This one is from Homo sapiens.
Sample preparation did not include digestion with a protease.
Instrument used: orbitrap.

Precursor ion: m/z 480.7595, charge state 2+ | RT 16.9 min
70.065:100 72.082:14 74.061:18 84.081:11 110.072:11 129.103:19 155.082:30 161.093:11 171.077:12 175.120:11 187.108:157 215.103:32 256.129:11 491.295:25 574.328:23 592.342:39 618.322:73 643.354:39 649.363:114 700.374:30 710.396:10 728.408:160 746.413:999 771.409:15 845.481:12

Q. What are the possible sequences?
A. DVPGTSTRK [almost certain, 99%]

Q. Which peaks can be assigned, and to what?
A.
m/z 491.295: y4
m/z 592.342: y5
m/z 649.363: y6
m/z 746.413: y7
m/z 845.481: y8
m/z 215.103: b2
m/z 129.103: y1-H2O
m/z 574.328: y5-H2O
m/z 728.408: y7-H2O
m/z 187.108: a2
m/z 155.082: int PG
m/z 256.129: int PGT
m/z 70.065: immonium P
m/z 72.082: immonium V
m/z 74.061: immonium T
m/z 84.081: immonium K-NH3

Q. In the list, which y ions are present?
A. y4, y5, y6, y7 and y8.

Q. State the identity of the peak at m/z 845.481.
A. The peak at m/z 845.481 belongs to y8, i.e. the last 8 residues (VPGTSTRK), charge 1+.